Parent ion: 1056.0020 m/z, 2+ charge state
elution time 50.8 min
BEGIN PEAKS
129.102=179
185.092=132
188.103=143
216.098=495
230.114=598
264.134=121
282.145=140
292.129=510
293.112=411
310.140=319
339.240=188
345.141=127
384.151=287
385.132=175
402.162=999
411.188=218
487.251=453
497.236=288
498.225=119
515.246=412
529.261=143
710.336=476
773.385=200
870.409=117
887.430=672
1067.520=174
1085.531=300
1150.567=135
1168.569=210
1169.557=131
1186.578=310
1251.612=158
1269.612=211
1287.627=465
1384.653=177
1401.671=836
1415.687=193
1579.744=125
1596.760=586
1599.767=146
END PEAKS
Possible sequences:
1. NTEGIPIKSTMDNPTTTQY (99%)
Error: +0.3 ppm; Intensity explained: 74%; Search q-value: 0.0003; Source protein: Dynein light chain roadblock-type 1 (DYNLRB1, Q9NP97); Precursor neutral mass: 2109.989 Da; Order not shown by the fragments: N1-T2, P6-D12, P14-T15, Q18-Y19
Ion assignments:
BEGIN PEAKS
129.102=179 <?>
185.092=132 <?>
188.103=143 <a2>
216.098=495 <b2>
230.114=598 <internal TQ>
264.134=121 <?>
282.145=140 <?>
292.129=510 <y2-H2O>
293.112=411 <y2-NH3>
310.140=319 <y2>
339.240=188 <internal PIK>
345.141=127 <b3>
384.151=287 <b4-H2O>
385.132=175 <b4-NH3>
402.162=999 <b4>
411.188=218 <y3>
487.251=453 <a5>
497.236=288 <b5-H2O>
498.225=119 <b5-NH3>
515.246=412 <b5>
529.261=143 <internal PTTTQ>
710.336=476 <y6>
773.385=200 <?>
870.409=117 <?>
887.430=672 <?>
1067.520=174 <?>
1085.531=300 <?>
1150.567=135 <?>
1168.569=210 <?>
1169.557=131 <?>
1186.578=310 <?>
1251.612=158 <?>
1269.612=211 <b12-H2O>
1287.627=465 <b12>
1384.653=177 <b13-NH3>
1401.671=836 <b13>
1415.687=193 <?>
1579.744=125 <y14-NH3>
1596.760=586 <y14>
1599.767=146 <b15>
END PEAKS

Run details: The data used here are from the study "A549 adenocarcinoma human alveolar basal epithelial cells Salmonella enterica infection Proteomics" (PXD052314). The study covers Escherichia coli and Homo sapiens. The study asks whether proteasome-derived peptides act as antimicrobial defense peptides and how proteasome composition changes during bacterial infection. A549 lung epithelial cells were infected with Salmonella enterica for 1 or 4 hours in triplicate and analysed by whole-cell shotgun proteomics, peptidomics of proteasome-derived peptides (MAPP) and proteasome pull-down proteomics. Sample details: strain: A549; material: cells. The analysis was done without digesting the sample with a protease. Spectra from Orbitrap Exploris 480, fragmentation method HCD.